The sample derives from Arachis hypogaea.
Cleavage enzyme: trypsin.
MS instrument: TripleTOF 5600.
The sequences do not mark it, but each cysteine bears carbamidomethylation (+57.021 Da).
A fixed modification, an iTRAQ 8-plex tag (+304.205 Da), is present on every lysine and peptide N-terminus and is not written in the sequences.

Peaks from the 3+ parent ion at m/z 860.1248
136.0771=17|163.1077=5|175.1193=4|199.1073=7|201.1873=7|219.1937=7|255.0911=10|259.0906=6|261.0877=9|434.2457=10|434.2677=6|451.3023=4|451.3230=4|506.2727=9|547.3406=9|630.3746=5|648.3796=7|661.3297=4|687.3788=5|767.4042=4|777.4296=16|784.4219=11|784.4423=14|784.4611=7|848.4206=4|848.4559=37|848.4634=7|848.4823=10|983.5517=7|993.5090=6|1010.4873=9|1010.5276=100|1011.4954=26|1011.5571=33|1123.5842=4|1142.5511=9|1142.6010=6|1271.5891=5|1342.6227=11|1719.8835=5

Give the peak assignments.
175.1193 = y1; 687.3788 = y6; 784.4219 = y7; 1010.5276 = y9; 547.3406 = b2; 648.3796 = b3; 777.4296 = b4; 848.4634 = b5; 1142.5511 = b7; 1271.5891 = b8; 767.4042 = y7-NH3; 630.3746 = b3-H2O; 993.5090 = b6-H2O; 199.1073 = PT internal; 261.0877 = ME internal; 136.0771 = immonium Y

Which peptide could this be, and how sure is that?
ELTEAYMEALIPEPSPTNIR, 0.99

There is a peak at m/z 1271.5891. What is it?
m/z 1271.5891 is identified as b8, representing the first 8 residues (ELTEAYME), charge 1+.

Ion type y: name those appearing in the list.
y1, y6, y7 and y9.

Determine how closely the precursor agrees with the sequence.
We calculate m/z 860.1174, so the error is +8.6 ppm.